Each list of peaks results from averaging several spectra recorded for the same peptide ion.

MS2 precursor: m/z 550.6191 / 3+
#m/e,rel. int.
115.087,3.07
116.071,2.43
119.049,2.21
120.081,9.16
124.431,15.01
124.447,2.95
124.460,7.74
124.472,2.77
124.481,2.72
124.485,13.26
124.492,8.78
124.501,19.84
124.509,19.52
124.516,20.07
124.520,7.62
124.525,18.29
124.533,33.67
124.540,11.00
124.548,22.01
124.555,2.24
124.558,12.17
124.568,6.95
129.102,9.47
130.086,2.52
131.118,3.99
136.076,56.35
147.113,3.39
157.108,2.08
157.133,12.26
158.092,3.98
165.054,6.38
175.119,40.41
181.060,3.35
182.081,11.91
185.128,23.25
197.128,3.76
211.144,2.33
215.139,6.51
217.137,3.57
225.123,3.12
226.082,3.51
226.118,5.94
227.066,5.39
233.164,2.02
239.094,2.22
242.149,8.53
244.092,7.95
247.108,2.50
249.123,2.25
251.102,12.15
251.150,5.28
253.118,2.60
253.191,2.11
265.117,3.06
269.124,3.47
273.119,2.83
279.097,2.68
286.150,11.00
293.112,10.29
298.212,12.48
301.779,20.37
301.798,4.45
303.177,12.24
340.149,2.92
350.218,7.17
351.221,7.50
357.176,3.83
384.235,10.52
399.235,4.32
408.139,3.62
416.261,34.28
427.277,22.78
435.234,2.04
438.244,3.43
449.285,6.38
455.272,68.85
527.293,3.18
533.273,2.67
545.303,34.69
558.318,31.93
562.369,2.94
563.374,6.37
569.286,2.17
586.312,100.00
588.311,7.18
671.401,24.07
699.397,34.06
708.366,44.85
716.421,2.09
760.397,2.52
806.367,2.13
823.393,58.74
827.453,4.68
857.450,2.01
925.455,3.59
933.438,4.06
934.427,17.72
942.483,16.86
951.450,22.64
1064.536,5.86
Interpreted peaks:
imm Y 136.076
y1-H2O 157.108
y1-NH3 158.092
y1 175.119
int. LQ 242.149
int. QD 244.092
int. DY-CO 251.102
int. YE-CO 265.117
int. DY 279.097
y2-NH3 286.150
int. YE 293.112
y2 303.177
int. LQD 357.176
b3 384.235
y3-NH3 399.235
int. DYE 408.139
y3 416.261
a4 427.277
b4-NH3 438.244
b4 455.272
y4-H2O 527.293
y4 545.303
a5 558.318
b5-NH3 569.286
b5 586.312
a6 671.401
b6 699.397
y5 708.366
y6-NH3 806.367
y6 823.393
b7 827.453
b8-NH3 925.455
y7-H2O 933.438
y7-NH3 934.427
b8 942.483
y7 951.450
y8 1064.536
Leading candidate: RINAMLQDYELQR 99%
Calculated mass: 1648.8355 Da
Share of listed intensity explained: 61%
Protein match: Anti-sigma-E factor RseA (rseA, P0AFX7)
Protein positions: 172-184

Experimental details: This sample is of Escherichia coli origin. Spectra were acquired by HCD fragmentation.